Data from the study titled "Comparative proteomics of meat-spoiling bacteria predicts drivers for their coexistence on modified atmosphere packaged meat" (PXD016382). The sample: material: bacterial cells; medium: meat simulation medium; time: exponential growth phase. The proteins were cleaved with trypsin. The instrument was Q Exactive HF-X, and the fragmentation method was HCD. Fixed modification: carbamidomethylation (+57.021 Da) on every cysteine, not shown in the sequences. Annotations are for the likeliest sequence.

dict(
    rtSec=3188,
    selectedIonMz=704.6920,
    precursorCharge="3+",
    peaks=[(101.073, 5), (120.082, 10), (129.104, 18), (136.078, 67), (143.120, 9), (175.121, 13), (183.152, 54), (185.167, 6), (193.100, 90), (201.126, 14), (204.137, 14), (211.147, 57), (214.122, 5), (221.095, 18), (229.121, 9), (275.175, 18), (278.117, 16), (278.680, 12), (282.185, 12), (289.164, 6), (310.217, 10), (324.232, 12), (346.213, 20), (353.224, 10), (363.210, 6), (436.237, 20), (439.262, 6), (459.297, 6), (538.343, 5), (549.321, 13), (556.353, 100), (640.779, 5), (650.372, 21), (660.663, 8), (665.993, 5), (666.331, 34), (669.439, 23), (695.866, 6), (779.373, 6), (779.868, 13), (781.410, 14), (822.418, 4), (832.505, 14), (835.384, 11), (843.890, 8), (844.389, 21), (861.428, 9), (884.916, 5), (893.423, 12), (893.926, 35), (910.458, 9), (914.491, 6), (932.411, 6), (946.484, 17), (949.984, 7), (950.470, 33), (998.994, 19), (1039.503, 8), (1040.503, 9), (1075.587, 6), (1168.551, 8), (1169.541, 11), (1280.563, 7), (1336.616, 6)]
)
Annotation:
204.137  y2 +GK
275.175  y3 +A
346.213  y4 +A
459.297  y5 +L
556.353  y6 +P
278.680  y6²⁺
669.439  y7 +L
832.505  y8 +Y
1075.587  y10 +DQ
861.428  y15²⁺
946.484  y17²⁺ +GI
221.095  b2 +GY
278.117  b3 +G
1280.563  b11
640.779  b11²⁺
129.104  y1-H2O
914.491  y17-CH4SO²⁺
193.100  a2
183.152  internal-LP-CO
211.147  internal-LP
282.185  internal-PLA
324.232  internal-LPL
353.224  internal-PLAA
101.073  Q immonium
120.082  F immonium
136.078  Y immonium
Top hit: GYGIM[Oxidation]NHTFDQYLPLAAGK (confidence 99%)
Chemical formula: C96H142N24O28S; Intensity explained: 59%; Bonds covered: 11 of 18; Source protein: Large ribosomal subunit assembly factor BipA (typA, A0AAW9JUU0); Location: 465-483; Organism: Carnobacterium maltaromaticum; Neutral mass: 2111.054 Da